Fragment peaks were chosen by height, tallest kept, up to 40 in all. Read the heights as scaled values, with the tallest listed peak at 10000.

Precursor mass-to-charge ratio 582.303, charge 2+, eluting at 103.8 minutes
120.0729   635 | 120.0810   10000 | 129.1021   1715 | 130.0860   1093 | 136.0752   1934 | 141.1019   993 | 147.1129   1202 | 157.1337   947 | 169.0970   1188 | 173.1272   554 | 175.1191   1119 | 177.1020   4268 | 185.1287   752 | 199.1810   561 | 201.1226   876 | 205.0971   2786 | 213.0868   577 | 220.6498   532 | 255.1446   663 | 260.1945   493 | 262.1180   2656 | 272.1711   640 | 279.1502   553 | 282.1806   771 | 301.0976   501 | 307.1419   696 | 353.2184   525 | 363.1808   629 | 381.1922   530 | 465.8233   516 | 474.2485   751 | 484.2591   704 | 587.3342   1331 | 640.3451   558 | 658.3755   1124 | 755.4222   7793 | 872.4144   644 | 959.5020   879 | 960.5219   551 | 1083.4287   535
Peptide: GFGFPALAMPR (99%)
Chemical formula: C55H82N14O12S
Share of listed intensity explained: 70%
Cleavages seen: 8 of 10
Stretches of unproven order: G1-F2, A8-M9
What each peak is:
  120.0810 imm F
  755.4222 y7
  177.1020 a2
  205.0971 b2
  262.1180 b3
  587.3342 y5
  169.0970 internal PA
  658.3755 y6
  175.1191 y1
  141.1019 internal PA-CO
  157.1337 internal AL-CO
  282.1806 internal PAL
  185.1287 internal AL
  474.2485 y4
  484.2591 internal PALAM
  255.1446 y2-NH3
  272.1711 y2
  353.2184 internal PALA

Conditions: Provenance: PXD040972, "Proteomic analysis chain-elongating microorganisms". Conditions of this sample: organism: Clostridium kluyveri-dominated enrichment culture; material: cell pellet; medium: mineral medium. Proteolysis: trypsin. Spectra from Q Exactive, fragmentation method HCD.